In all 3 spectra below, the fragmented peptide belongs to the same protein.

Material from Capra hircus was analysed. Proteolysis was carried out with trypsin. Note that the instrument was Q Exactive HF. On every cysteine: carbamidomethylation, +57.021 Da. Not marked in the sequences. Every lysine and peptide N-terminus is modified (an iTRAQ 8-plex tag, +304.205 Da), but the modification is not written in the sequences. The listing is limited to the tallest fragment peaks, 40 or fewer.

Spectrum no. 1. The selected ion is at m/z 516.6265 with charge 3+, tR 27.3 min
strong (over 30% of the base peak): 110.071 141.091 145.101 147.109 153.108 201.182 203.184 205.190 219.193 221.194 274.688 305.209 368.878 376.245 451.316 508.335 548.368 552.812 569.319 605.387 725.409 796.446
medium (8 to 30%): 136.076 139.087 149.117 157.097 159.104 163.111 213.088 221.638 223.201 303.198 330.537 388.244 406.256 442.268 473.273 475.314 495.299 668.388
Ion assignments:
mz,ion
451.316,y1 +K
508.335,y2 +G
605.387,y3 +P
303.198,y3^2+
406.256,b1 +T
569.319,b2 +Y
668.388,b3 +V
725.409,b4 +G
796.446,b5 +A
136.076,imm(Y)
305.209,intact tag
Putative peptide: TYVGAM(+15.99)PGK [99%]

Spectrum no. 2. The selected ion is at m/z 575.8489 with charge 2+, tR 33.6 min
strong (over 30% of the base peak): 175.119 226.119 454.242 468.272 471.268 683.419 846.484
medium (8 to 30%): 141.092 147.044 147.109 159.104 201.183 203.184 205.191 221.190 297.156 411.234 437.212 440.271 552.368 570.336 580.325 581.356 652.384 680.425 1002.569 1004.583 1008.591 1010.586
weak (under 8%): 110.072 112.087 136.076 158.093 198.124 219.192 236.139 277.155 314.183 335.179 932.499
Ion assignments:
mz,ion
175.119,y1 +R
471.268,y4 +PQA
236.139,y4^2+
570.336,y5 +V
683.419,y6 +L
468.272,b1 +Y
581.356,b2 +L
680.425,b3 +V
158.093,y1-NH3
454.242,y4-NH3
277.155,y5-NH3^2+
198.124,internal-PQ-CO
226.119,internal-PQ
297.156,internal-PQA
112.087,imm(R-NH3)
136.076,imm(Y)
Putative peptide: YLVPQAR [90%]

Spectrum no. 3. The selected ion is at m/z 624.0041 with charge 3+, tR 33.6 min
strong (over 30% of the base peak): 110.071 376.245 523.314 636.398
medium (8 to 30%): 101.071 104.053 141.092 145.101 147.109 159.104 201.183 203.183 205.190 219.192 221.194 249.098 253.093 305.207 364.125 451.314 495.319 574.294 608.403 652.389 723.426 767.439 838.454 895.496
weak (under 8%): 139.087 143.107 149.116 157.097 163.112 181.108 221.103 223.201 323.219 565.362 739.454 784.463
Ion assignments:
mz,ion
451.314,y1 +K
565.362,y2 +N
652.389,y3 +S
723.426,y4 +A
838.454,y5 +D
376.245,b1 +A
523.314,b2 +F
636.398,b3 +L
767.439,b4 +M
895.496,b5 +Q
574.294,b7^2+ +HD
495.319,a2
608.403,a3
253.093,internal-HD
101.071,imm(Q)
104.053,imm(M)
110.071,imm(H)
Putative peptide: AFLMQHDASNK [99%]

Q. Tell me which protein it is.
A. Lon protease homolog, mitochondrial (LONP1, A0A8C2PBZ7).

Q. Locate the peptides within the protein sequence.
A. TYVGAMPGK (588-596), YLVPQAR (697-703), AFLMQHDASNK (850-860).

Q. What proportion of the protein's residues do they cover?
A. 27 of 986 residues (3%).